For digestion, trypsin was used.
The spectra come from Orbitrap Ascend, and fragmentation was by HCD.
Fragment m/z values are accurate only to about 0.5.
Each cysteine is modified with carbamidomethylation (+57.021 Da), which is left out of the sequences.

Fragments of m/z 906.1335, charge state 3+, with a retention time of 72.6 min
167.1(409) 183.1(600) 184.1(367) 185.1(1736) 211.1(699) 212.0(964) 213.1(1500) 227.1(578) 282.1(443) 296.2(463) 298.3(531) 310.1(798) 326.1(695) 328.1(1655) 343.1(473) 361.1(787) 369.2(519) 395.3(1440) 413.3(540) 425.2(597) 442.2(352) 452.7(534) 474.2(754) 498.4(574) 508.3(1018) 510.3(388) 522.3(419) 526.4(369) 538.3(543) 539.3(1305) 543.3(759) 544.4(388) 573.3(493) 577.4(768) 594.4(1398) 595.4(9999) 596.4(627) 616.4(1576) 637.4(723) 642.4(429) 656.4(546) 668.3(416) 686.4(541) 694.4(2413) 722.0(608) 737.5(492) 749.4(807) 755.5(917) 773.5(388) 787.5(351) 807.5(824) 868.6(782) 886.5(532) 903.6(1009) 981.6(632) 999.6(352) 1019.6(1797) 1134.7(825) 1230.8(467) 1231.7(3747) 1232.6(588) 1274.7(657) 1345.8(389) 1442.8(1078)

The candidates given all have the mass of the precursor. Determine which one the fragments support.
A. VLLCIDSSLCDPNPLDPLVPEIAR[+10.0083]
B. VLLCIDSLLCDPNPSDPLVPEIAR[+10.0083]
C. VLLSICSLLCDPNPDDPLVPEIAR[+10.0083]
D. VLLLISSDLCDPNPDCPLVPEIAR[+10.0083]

VLLSICSLLCDPNPDDPLVPEIAR[+10.0083] (C). The b and y ion matches total 12 for A, 12 for B, 25 for C and 10 for D.

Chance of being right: 99%
Assigned peaks: y5 (595.4), y11 (1231.7), y6 (694.4), y9 (1019.6), y1 (185.1), y11^2+ (616.4), b2 (213.1), b4-H2O (395.3), y13 (1442.8), b7-H2O (755.5), y10 (1134.7), y7 (807.5), y5-H2O (577.4), b3 (326.1), b11 (1274.7), b9-H2O (981.6), y5 isotope (596.4), y13^2+ (722.0), y11 isotope (1232.6), b6 (686.4), b4 (413.3), y3 (369.2), b6-H2O (668.3), y1-H2O (167.1), y12 (1345.8), b7 (773.5), y9^2+ (510.3), b5 (526.4), b9 (999.6)